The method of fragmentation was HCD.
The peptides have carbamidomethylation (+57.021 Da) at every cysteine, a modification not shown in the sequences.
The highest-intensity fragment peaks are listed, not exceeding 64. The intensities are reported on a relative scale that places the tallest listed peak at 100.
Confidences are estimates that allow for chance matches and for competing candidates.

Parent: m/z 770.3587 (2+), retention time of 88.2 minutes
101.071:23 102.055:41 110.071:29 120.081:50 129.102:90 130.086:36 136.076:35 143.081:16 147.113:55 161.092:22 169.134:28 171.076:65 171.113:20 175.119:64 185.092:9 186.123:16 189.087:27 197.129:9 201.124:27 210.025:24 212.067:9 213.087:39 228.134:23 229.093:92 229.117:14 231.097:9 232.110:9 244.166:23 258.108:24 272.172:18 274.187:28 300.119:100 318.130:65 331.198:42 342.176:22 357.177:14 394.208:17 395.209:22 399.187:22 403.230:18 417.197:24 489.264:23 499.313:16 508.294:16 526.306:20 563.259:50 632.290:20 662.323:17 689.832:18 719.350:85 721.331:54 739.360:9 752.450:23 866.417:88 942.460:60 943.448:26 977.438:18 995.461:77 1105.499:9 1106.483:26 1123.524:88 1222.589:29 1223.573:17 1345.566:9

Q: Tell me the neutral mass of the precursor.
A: 1538.703 Da, the result of (m/z minus 1.00728) times 2.

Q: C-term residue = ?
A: Arginine, written R.

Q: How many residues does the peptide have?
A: Length: 13 residues.

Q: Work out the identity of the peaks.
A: 101.07: immonium Q, 102.06: immonium E, 120.08: immonium F, 161.09: a2, 171.08: b2-H2O, 175.12: y1, 189.09: b2, 201.12: internal-EV-CO, 213.09: internal-TE-H2O, 228.13: internal-VQ, 229.12: internal-EV, 231.10: internal-TE, 258.11: internal-QE, 274.19: y2, 300.12: b3-H2O, 318.13: b3, 357.18: internal-EVQ, 399.19: b4-H2O, 403.23: y3, 417.20: b4, 563.26: y4, 662.32: y5, 719.35: y6, 866.42: y7, 995.46: y8, 1105.50: y9-H2O, 1106.48: y9-NH3, 1123.52: y9, 1222.59: y10

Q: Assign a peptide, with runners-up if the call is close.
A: STEVQEFGVCEVR
Reliability: 0.99

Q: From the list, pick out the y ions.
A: y1, y2, y3, y4, y5, y6, y7, y8, y9 and y10.